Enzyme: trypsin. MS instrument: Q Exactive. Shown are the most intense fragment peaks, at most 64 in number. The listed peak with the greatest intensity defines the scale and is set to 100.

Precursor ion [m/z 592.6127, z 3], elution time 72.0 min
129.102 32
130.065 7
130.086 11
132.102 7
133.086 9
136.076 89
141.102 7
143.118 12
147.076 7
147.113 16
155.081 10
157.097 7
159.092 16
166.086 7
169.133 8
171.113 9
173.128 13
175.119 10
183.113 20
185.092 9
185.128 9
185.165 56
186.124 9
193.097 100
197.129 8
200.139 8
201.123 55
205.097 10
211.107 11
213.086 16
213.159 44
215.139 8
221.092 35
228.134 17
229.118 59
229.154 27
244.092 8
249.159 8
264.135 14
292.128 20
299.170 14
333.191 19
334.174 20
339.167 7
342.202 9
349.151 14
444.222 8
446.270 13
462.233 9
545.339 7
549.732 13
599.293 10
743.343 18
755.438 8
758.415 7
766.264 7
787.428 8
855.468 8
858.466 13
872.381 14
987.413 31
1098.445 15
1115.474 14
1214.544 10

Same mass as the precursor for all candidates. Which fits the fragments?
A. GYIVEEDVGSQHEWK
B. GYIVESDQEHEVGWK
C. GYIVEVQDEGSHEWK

Answer: C, GYIVEVQDEGSHEWK. Number of matched b and y ions: 7 for A, 5 for B and 11 for C.

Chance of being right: 0.99
Peak annotations: 147.113 is y1 +K, 333.191 is y2 +W, 462.233 is y3 +E, 599.293 is y4 +H, 743.343 is y6 +GS, 872.381 is y7 +E, 987.413 is y8 +D, 1115.474 is y9 +Q, 1214.544 is y10 +V, 221.092 is b2 +GY, 334.174 is b3 +I, 129.102 is y1-H2O, 130.086 is y1-NH3, 444.222 is y3-H2O, 1098.445 is y9-NH3, 549.732 is y9-NH3++, 193.097 is a2, 342.202 is internal IVE, 136.076 is Y immonium, 159.092 is W immonium